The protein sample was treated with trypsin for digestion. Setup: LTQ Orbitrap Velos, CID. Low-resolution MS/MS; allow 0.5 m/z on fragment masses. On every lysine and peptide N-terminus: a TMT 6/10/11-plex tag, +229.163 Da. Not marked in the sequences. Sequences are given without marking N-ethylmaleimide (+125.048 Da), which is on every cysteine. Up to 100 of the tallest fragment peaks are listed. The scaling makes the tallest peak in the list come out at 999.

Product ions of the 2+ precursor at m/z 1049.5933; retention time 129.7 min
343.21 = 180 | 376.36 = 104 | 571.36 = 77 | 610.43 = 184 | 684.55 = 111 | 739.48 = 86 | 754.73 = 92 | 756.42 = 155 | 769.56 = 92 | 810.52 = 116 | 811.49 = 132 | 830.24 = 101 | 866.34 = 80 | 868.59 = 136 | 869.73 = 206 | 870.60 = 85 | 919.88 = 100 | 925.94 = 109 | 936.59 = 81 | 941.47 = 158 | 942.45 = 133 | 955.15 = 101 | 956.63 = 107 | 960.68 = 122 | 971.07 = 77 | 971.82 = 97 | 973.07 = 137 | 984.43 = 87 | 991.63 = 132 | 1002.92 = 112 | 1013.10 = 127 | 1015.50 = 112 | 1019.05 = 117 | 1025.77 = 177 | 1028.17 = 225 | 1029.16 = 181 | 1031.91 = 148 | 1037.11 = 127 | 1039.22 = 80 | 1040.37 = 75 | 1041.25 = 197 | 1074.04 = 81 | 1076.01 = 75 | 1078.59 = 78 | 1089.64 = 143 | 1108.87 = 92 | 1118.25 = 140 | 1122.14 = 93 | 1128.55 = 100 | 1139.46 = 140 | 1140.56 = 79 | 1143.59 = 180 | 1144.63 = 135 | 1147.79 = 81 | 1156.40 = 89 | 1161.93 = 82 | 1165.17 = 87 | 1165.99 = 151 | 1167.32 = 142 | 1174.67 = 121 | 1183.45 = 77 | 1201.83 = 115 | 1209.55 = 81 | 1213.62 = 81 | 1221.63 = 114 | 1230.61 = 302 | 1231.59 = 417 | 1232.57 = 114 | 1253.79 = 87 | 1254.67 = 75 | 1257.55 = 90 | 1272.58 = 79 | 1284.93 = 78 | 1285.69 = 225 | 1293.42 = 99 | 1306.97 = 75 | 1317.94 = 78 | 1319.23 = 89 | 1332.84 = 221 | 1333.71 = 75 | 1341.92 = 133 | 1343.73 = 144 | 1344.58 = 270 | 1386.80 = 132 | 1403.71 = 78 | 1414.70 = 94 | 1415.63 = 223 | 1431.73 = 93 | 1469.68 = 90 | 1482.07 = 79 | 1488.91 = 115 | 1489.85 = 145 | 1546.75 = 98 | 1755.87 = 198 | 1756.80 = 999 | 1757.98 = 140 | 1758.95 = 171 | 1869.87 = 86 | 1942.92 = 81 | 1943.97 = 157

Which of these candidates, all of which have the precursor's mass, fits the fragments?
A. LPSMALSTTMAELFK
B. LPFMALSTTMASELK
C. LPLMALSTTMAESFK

C - LPLMALSTTMAESFK.

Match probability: 99%
Annotation: 1230.61 y9; 1755.87 y14; 610.43 y3; 1143.59 y8; 343.21 b1; 941.47 y6; 1343.73 y10; 868.59 b6; 1144.63 y8 isotope; 810.52 y5; 1488.91 b12; 684.55 b4; 376.36 y1; 1414.70 y11; 739.48 y4; 1213.62 y9-NH3